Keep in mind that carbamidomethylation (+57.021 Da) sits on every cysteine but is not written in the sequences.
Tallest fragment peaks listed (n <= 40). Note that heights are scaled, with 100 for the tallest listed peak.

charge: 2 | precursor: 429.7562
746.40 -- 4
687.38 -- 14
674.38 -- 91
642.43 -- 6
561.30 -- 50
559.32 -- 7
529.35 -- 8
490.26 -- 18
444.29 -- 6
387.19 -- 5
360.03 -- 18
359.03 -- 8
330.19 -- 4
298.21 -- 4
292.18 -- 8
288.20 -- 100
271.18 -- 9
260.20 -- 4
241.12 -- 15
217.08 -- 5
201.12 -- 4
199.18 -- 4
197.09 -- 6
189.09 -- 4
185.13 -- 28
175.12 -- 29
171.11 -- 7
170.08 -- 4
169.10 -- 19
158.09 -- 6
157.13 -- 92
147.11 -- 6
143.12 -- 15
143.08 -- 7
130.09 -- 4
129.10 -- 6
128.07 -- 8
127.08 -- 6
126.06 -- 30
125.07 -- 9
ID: AILASDIR (99%)
Elemental formula: C37H67N11O12; Mass error: +0.9 ppm; Protein: ATP phosphoribosyltransferase (hisG, P9WMN1); Residues: 273-280; Species: Mycobacterium tuberculosis; Neutral mass: 857.498 Da; Order not shown by the fragments: A1-I2, S5-D6
Assignments: y1 at 175.12, y2 at 288.20, y4 at 490.26, y5 at 561.30, y6 at 674.38, b2 at 185.13, b3 at 298.21, y1-NH3 at 158.09, y2-NH3 at 271.18, a2 at 157.13, int(LASD) at 387.19

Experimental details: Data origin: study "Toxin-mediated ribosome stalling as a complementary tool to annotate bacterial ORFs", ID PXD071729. This one is from Mycobacterium tuberculosis H37Rv. Peptides were produced with trypsin as the protease. Analysis was carried out on Orbitrap Eclipse.